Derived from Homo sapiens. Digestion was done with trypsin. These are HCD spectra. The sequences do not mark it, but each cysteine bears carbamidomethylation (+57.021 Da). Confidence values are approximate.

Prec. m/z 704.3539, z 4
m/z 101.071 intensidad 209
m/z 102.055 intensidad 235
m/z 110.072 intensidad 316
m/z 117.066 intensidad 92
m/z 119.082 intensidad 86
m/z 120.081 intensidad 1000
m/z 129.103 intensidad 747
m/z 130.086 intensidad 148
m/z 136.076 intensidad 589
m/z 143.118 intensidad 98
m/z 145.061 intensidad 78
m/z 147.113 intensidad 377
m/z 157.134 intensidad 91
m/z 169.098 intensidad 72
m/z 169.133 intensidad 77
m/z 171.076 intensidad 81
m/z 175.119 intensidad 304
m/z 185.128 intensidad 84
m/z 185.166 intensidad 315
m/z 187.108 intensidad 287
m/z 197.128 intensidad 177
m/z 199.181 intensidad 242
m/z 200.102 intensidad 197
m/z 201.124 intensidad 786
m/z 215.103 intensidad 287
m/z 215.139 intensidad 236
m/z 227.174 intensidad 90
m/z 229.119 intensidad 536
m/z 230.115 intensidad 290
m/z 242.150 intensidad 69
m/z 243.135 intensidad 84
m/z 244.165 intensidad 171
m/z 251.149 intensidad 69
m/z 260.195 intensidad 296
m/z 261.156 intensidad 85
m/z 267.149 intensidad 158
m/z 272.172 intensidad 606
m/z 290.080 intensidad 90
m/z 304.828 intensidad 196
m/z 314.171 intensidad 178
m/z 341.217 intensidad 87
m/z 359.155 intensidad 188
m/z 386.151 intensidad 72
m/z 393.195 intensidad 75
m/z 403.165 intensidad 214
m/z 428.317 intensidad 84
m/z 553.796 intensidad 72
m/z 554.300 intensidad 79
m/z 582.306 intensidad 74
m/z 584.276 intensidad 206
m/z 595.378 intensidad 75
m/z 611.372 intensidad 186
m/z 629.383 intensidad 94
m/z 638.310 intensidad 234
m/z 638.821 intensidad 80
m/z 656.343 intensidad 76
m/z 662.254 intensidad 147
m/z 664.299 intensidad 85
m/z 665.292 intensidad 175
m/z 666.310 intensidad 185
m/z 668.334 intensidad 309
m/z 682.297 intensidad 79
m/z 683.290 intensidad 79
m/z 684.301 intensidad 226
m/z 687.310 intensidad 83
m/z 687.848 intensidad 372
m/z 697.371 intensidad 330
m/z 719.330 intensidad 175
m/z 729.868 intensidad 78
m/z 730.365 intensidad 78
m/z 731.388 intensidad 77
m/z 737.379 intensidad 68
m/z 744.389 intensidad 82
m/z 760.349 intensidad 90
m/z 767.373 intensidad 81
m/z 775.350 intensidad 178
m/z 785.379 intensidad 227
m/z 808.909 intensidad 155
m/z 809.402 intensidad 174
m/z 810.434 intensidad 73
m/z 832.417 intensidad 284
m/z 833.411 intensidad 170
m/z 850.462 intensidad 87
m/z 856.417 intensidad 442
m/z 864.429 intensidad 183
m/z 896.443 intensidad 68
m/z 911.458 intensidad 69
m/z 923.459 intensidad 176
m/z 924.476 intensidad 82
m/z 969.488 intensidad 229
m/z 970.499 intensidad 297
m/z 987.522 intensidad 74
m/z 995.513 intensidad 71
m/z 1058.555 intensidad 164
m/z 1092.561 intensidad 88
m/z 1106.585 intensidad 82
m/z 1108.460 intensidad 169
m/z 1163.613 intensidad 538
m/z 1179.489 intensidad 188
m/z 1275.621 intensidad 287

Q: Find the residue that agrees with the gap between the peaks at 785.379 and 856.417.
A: The residue matching the gap of 71.038 is alanine (A), residue mass 71.037.

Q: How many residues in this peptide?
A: Length: 25 residues.

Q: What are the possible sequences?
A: KQLGDNEAITQEIVGCAHLENYALK
Confidence: 0.90

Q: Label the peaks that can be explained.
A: 129.103: y1-H2O, 136.076: imm Y, 856.417: b8, 147.113: y1, 687.848: y12++, 110.072: imm H, 970.499: y8-NH3, 260.195: y2, 1275.621: y11, 102.055: imm E, 638.310: y11++, 969.488: b9, 785.379: b7, 101.071: imm Q, 359.155: int. TQE, 864.429: y15-NH3++, 314.171: int. EAI, 923.459: y16++, 1058.555: y9, 808.909: y14++, 130.086: y1-NH3, 850.462: y7, 744.389: y13++, 767.373: b7-H2O, 656.343: b6, 393.195: b7++, 987.522: y8, 737.379: y6

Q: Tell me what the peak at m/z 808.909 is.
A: The m/z 808.909 peak is y14++, meaning the last 14 residues (EIVGCAHLENYALK), charge 2+.